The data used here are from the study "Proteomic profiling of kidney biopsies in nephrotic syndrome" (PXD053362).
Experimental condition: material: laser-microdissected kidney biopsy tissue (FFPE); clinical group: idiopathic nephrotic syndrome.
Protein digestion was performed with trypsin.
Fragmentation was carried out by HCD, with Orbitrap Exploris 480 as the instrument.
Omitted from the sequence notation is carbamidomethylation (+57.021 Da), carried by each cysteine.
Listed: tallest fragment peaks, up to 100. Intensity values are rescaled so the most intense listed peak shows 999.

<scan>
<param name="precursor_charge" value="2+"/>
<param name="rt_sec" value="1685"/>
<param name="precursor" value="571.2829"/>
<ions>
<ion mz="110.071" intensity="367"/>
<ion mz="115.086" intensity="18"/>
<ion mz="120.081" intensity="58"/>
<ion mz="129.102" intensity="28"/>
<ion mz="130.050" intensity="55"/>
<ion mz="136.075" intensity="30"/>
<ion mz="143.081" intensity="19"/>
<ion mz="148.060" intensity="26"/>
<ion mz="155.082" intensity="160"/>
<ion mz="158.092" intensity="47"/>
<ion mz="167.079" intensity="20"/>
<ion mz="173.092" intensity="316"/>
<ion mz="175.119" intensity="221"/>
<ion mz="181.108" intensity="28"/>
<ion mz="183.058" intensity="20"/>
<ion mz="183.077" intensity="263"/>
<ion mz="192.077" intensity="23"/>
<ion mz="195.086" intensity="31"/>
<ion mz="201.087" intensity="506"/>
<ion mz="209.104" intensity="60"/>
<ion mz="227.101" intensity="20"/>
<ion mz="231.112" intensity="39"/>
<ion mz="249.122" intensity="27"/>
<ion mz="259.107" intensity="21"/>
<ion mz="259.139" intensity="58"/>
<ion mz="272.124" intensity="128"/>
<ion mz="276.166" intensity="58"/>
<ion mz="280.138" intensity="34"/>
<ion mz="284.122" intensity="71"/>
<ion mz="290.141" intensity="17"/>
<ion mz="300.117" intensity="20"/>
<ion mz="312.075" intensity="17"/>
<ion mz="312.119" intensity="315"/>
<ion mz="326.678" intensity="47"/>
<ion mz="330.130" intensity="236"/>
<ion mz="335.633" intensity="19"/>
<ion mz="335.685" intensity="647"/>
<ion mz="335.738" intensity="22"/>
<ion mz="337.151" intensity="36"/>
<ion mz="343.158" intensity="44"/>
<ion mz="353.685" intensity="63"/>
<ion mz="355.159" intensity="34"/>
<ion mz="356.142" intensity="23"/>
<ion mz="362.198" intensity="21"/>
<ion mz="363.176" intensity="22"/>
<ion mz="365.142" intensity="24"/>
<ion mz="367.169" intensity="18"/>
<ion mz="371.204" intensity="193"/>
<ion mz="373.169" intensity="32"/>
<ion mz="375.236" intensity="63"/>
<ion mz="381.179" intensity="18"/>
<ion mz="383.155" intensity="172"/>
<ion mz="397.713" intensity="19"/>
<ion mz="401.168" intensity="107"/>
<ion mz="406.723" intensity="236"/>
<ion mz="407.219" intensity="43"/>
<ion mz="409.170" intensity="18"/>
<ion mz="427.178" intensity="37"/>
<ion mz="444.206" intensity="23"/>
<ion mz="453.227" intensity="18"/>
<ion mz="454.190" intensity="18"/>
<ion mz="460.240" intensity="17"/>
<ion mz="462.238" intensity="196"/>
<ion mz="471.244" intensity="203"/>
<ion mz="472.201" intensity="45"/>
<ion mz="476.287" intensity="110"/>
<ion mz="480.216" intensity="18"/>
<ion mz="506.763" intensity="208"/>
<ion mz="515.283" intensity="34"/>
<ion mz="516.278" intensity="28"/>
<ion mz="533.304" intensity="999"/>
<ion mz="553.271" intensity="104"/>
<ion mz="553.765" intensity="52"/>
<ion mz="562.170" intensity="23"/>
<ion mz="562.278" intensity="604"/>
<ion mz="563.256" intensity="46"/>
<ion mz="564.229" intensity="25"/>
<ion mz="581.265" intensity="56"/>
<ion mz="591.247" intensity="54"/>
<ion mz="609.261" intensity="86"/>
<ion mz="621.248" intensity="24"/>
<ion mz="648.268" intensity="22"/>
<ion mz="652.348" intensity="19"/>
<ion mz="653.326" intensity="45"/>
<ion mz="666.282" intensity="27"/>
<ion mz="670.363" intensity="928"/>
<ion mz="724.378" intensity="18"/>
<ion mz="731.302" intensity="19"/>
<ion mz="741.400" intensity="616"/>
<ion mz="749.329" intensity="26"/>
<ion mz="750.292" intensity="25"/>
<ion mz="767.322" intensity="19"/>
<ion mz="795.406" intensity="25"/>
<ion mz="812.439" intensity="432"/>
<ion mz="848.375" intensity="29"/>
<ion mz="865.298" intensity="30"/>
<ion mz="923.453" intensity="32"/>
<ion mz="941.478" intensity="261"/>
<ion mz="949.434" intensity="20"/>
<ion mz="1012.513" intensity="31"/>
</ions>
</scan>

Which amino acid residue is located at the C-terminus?
Arginine (R)

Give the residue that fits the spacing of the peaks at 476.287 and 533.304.
The gap amounts to 57.017; the matching residue is glycine (G) at residue mass 57.021.

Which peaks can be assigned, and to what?
* 110.071 = immonium H
* 115.086 = int AA-CO
* 143.081 = int AA
* 158.092 = y1-NH3
* 173.092 = a2
* 175.119 = y1
* 181.108 = int AH-CO
* 183.077 = b2-H2O
* 195.086 = int HG
* 201.087 = b2
* 209.104 = int AH
* 259.139 = y2-NH3
* 272.124 = int AEA
* 276.166 = y2
* 312.119 = b3-H2O
* 326.678 = y6-H2O^2+
* 330.130 = b3
* 335.685 = y6^2+
* 362.198 = y7-H2O^2+
* 371.204 = y7^2+
* 373.169 = a4
* 375.236 = y3
* 383.155 = b4-H2O
* 397.713 = y8-H2O^2+
* 401.168 = b4
* 406.723 = y8^2+
* 444.206 = a5
* 454.190 = b5-H2O
* 462.238 = y9-H2O^2+
* 471.244 = y9^2+
* 472.201 = b5
* 476.287 = y4
* 506.763 = y10^2+
* 516.278 = y5-NH3
* 533.304 = y5
* 562.278 = parent-H2O^2+
* 581.265 = a6
* 591.247 = b6-H2O
* 609.261 = b6
* 648.268 = b7-H2O
* 652.348 = y6-H2O
* 666.282 = b7
* 670.363 = y6
* 724.378 = y7-NH3
* 741.400 = y7
* 749.329 = b8-H2O
* 795.406 = y8-NH3
* 812.439 = y8
* 941.478 = y9
* 949.434 = b10-H2O
* 1012.513 = y10

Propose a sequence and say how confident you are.
EAEAAHGTVTR - almost certain

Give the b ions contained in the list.
b2, b3, b4, b5, b6 and b7.